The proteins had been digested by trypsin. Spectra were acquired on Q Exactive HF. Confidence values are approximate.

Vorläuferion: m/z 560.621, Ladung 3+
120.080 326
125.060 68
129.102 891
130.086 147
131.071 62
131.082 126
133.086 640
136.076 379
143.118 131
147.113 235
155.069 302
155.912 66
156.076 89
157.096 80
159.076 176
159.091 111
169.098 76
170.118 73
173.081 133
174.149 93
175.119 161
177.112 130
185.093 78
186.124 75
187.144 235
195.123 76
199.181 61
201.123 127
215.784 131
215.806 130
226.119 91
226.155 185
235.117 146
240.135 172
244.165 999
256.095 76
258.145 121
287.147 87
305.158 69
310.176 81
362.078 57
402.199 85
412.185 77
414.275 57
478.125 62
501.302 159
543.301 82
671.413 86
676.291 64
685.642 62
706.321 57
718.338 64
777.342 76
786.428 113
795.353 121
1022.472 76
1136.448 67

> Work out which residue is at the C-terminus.
K (lysine).

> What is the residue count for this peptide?
It contains 16 residues.

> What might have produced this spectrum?
* ASDEKYTVDGISGIPK [99%]

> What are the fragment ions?
244.165 is y(2), 129.102 is y(1)-H2O, 136.076 is imm. Y, 147.113 is y(1), 226.155 is y(2)-H2O, 159.076 is b(2), 240.135 is int GIS-H2O, 501.302 is y(5), 130.086 is y(1)-NH3, 131.082 is a(2), 258.145 is int GIS, 795.353 is b(7), 786.428 is y(8), 671.413 is y(7), 256.095 is b(3)-H2O, 777.342 is b(7)-H2O, 676.291 is b(6)-H2O, 414.275 is y(4)

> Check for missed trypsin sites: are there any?
1, after K5.

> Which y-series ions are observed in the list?
y1, y2, y4, y5, y7 and y8.